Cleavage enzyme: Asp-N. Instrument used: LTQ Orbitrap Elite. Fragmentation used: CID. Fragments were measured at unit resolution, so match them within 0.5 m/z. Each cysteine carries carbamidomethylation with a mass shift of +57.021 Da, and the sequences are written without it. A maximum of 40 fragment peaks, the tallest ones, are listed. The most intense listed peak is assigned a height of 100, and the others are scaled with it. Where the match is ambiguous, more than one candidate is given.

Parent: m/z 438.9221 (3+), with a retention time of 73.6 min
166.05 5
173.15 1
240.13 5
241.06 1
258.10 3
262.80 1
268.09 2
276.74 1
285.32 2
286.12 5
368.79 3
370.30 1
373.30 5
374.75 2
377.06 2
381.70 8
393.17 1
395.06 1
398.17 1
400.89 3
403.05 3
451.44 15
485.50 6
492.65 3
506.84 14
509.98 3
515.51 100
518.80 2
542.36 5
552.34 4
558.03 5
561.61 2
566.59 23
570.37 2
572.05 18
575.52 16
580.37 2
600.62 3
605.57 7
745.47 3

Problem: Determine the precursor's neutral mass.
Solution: 1313.744 Da, the result of (m/z minus 1.00728) times 3.

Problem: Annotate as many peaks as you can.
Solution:
166.05: y1 +F
745.47: y6
373.30: y6++
451.44: y7++ +R
515.51: y8++ +Q
572.05: y9++ +I
600.62: y10++ +G
286.12: b3 +DGI
575.52: b10++
552.34: b5-H2O
566.59: b10-H2O++
258.10: a3
381.70: b7-H2O++ or y9+++

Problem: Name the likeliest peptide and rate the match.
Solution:
#1 DGIQRPLKQIF - almost certain, 99%